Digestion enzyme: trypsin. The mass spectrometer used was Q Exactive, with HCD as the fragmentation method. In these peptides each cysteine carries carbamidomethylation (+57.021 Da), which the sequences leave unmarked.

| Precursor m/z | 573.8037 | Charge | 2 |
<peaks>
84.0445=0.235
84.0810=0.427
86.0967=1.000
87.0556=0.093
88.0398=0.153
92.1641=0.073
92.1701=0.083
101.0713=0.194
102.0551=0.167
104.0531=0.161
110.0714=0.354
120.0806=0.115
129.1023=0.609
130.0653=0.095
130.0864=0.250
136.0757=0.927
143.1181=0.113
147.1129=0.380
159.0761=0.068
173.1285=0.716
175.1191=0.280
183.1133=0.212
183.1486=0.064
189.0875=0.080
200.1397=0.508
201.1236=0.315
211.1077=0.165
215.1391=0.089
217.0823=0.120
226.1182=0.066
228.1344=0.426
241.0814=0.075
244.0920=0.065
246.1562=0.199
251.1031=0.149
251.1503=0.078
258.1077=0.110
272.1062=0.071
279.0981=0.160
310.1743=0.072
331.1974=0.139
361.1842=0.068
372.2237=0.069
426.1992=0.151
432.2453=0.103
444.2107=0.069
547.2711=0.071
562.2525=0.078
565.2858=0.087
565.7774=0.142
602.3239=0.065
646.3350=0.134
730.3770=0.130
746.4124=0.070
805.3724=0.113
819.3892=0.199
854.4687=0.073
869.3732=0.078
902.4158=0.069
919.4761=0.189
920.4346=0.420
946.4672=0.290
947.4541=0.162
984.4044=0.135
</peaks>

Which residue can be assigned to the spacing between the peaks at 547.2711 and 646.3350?
Observed 99.0639, residue mass 99.0684, matched to valine (V).

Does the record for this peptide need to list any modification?
No reportable modification.

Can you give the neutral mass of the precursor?
Neutral mass: 1145.593 Da; formula: (m/z − 1.00728) × 2.

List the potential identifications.
LNSSVVDTPSK 99%

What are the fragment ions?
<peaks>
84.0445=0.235 unassigned
84.0810=0.427 immonium K-NH3
86.0967=1.000 immonium L/I
87.0556=0.093 immonium N
88.0398=0.153 immonium D
92.1641=0.073 unassigned
92.1701=0.083 unassigned
101.0713=0.194 unassigned
102.0551=0.167 unassigned
104.0531=0.161 unassigned
110.0714=0.354 unassigned
120.0806=0.115 unassigned
129.1023=0.609 y1-H2O
130.0653=0.095 unassigned
130.0864=0.250 y1-NH3
136.0757=0.927 unassigned
143.1181=0.113 unassigned
147.1129=0.380 y1
159.0761=0.068 unassigned
173.1285=0.716 unassigned
175.1191=0.280 unassigned
183.1133=0.212 unassigned
183.1486=0.064 unassigned
189.0875=0.080 unassigned
200.1397=0.508 a2
201.1236=0.315 unassigned
211.1077=0.165 b2-NH3
215.1391=0.089 unassigned
217.0823=0.120 unassigned
226.1182=0.066 unassigned
228.1344=0.426 b2
241.0814=0.075 unassigned
244.0920=0.065 unassigned
246.1562=0.199 unassigned
251.1031=0.149 unassigned
251.1503=0.078 unassigned
258.1077=0.110 unassigned
272.1062=0.071 unassigned
279.0981=0.160 unassigned
310.1743=0.072 unassigned
331.1974=0.139 y3
361.1842=0.068 unassigned
372.2237=0.069 unassigned
426.1992=0.151 unassigned
432.2453=0.103 y4
444.2107=0.069 unassigned
547.2711=0.071 y5
562.2525=0.078 unassigned
565.2858=0.087 prec-NH3++
565.7774=0.142 unassigned
602.3239=0.065 unassigned
646.3350=0.134 y6
730.3770=0.130 unassigned
746.4124=0.070 unassigned
805.3724=0.113 unassigned
819.3892=0.199 unassigned
854.4687=0.073 unassigned
869.3732=0.078 unassigned
902.4158=0.069 unassigned
919.4761=0.189 y9
920.4346=0.420 unassigned
946.4672=0.290 unassigned
947.4541=0.162 unassigned
984.4044=0.135 unassigned
</peaks>

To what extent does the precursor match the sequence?
Calculated m/z 573.8037 implies an error of 0.0 ppm.

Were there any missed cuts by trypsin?
It has none.

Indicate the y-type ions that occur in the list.
y1, y3, y4, y5, y6 and y9.

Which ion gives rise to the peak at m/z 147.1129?
m/z 147.1129: y1, the last residue (K), charge 1+.